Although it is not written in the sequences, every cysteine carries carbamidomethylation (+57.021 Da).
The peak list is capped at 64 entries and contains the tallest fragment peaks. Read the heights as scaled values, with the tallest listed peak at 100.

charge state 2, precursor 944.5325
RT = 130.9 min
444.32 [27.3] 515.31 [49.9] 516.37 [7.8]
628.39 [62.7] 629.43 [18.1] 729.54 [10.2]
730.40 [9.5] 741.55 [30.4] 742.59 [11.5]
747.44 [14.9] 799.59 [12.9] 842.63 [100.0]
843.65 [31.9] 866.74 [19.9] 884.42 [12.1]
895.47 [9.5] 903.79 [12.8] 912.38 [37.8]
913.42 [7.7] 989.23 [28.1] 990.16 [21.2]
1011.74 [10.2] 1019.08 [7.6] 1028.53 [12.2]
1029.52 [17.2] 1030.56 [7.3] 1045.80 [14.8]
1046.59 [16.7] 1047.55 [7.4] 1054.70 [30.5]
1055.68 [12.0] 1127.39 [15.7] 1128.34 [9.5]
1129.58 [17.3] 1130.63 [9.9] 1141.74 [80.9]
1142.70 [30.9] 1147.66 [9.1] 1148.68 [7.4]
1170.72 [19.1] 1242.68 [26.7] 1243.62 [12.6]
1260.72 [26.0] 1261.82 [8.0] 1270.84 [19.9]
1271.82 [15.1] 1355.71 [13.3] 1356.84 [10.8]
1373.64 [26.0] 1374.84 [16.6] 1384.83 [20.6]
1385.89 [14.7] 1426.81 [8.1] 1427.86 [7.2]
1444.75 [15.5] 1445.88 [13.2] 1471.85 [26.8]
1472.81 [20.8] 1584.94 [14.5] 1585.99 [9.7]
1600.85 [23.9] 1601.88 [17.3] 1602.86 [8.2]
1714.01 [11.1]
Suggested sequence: GVM[Oxidation]ISNESIVTLIAGVIR
Conf.: 0.99
Modifications: oxidation on M3
Molecular formula: C82H146N22O26S
Calculated monoisotopic mass: 1887.0499 Da
Precursor mass error: +0.3 ppm
Cleavages seen: 13 of 17
Neutral mass: 1887.050 Da
Residues whose order the peaks leave open: G1-V2, I9-V10, G15-V16, I17-R18
Fragment matches: 444.32: y4, 515.31: y5, 628.39: y6, 741.55: y7, 842.63: y8, 1054.70: y10, 1141.74: y11, 1270.84: y12, 1384.83: y13, 1471.85: y14, 1584.94: y15, 866.74: y16 2+, 747.44: b7, 1046.59: b10, 1147.66: b11, 1260.72: b12, 1373.64: b13, 1444.75: b14, 1600.85: b16, 1028.53: b10-H2O, 1029.52: b10-NH3, 1129.58: b11-H2O, 1242.68: b12-H2O, 1355.71: b13-H2O, 1426.81: b14-H2O, 1714.01: b17 or y16-H2O, 516.37: y5 isotope, 629.43: y6 isotope, 742.59: y7 isotope, 843.65: y8 isotope, 1030.56: b10-NH3 isotope, 1047.55: b10 isotope, 1055.68: y10 isotope, 1130.63: b11-H2O isotope, 1142.70: y11 isotope, 1148.68: b11 isotope, 1261.82: b12 isotope, 1271.82: y12 isotope, 1356.84: b13-H2O isotope, 1385.89: y13 isotope, 1445.88: b14 isotope, 1472.81: y14 isotope, 1585.99: y15 isotope, 1601.88: b16 isotope

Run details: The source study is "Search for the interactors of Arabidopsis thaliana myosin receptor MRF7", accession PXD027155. Species sampled: Arabidopsis thaliana. Sample details: strain: Col-0; material: whole seedlings; genotype: overexpression of GFP-ΔMRF7 (lacking DUF593); treatment: GFP-Trap pull-down; time: 2 weeks; medium: half-strength MS agar; extract: GFP-Trap co-immunoprecipitate, in-gel trypsin digest. Peptides were produced with trypsin as the protease. How were the spectra acquired? On LTQ Orbitrap Velos, using CID. Fragment masses are of low resolution, good to about 0.5 m/z.